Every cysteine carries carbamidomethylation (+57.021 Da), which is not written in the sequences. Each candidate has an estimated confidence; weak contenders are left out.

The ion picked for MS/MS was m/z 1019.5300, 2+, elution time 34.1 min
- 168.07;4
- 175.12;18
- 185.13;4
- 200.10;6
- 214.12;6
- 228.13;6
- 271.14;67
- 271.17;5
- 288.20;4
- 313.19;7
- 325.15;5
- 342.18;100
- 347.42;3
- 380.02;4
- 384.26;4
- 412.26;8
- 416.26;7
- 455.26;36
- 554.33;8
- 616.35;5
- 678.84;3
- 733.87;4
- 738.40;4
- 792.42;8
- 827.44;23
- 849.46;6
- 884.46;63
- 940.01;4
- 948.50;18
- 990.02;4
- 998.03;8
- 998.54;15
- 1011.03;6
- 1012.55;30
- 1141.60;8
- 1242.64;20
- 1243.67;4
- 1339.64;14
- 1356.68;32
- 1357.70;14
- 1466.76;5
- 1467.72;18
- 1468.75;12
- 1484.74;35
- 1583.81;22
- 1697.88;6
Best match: (carb)-VAGALVQNTEKGPNAEQLR
Posterior probability: 90%
Could also be: nothing close
Formula: C85H144N28O30
Calculated monoisotopic mass: 2037.0603 Da
Precursor error: -7.3 ppm
Source protein: Serine/threonine-protein phosphatase 6 regulatory subunit 1 (PPP6R1, Q9UPN7)
Neutral mass: 2037.045 Da
Order not fixed by the main ion series: P13-N14, A15-E16
Annotation:
- y1, 175.12
- internal AL, 185.13
- internal AGA, 200.10
- b2, 214.12
- internal VQ, 228.13
- b3, 271.14
- y2, 288.20
- internal AGAL, 313.19
- b4, 342.18
- internal ALVQ, 412.26
- y3, 416.26
- b5, 455.26
- b6, 554.33
- y5, 616.35
- y12++, 678.84
- y13-H2O++, 733.87
- y14++, 792.42
- y7, 827.44
- y8, 884.46
- y18++, 948.50
- precursor-NH3++, 1011.03
- y9, 1012.55
- y10, 1141.60
- y11, 1242.64
- y12, 1356.68
- y13-NH3, 1467.72
- y13, 1484.74
- y14, 1583.81

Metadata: Sampled organism(s): Homo sapiens. Experimental condition: material: lung tissue; clinical group: adjacent non-tumor lung; method: label-free LC-MS/MS, Q Exactive, basic reversed-phase fractionation; fraction: bRPLC fraction 02. Digestion was done with trypsin. Fragmentation by HCD.